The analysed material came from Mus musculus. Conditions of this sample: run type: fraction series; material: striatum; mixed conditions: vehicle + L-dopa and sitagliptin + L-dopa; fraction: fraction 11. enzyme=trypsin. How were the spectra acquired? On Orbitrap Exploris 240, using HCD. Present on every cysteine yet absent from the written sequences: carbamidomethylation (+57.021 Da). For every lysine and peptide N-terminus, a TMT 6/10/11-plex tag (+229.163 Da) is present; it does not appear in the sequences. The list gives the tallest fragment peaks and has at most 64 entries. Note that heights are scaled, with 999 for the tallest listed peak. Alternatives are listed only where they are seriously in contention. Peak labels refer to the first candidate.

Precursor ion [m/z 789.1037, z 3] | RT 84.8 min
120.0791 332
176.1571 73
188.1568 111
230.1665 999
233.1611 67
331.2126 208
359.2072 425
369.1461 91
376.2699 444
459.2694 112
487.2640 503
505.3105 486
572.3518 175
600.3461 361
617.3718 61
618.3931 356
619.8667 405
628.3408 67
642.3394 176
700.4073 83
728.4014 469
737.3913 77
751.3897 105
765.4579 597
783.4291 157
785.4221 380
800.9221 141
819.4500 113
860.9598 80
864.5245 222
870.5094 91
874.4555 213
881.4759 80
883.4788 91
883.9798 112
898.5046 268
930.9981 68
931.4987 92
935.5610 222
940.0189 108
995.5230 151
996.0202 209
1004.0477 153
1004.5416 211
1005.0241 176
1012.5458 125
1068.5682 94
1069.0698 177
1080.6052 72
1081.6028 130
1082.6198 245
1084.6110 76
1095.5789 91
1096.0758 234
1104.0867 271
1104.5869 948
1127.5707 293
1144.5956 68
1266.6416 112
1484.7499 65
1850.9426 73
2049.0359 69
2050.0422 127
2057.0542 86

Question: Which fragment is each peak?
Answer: y1 at 376.2699, y2 at 505.3105, y3 at 618.3931, y4 at 765.4579, y5 at 864.5245, y6 at 935.5610, y7 at 1082.6198, y8++ at 619.8667, y12++ at 819.4500, y13++ at 883.4788, y14++ at 940.0189, y15++ at 1004.0477, b1 at 359.2072, b2 at 487.2640, b3 at 600.3461, b4 at 728.4014, b5 at 785.4221, b6 at 898.5046, b7 at 1012.5458, b8 at 1127.5707, b9++ at 642.3394, b11++ at 751.3897, b12++ at 800.9221, b13++ at 874.4555, b14++ at 930.9981, b15++ at 995.5230, y14-NH3++ at 931.4987, b6-NH3 at 881.4759, b9-NH3 at 1266.6416, b11-NH3 at 1484.7499, a1 at 331.2126, a2 at 459.2694, a3 at 572.3518, a4 at 700.4073, a6 at 870.5094, prec-NH3+++ at 783.4291, imm(F) at 120.0791, whole tag at 230.1665, y13++ 13C at 883.9798, b15++ 13C at 996.0202, y15++ 13C at 1004.5416

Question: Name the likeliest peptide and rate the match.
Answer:
1. EQLQGLNDRFAVFIEK, 99%

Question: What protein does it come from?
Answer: Alpha-internexin (Ina, P46660), residues 96 to 111.

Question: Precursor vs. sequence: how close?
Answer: The calculated m/z equals 789.1142; accordingly, the error equals -13.3 ppm.

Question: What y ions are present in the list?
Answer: y1, y2, y3, y4, y5, y6, y7, y8, y12, y13, y14 and y15.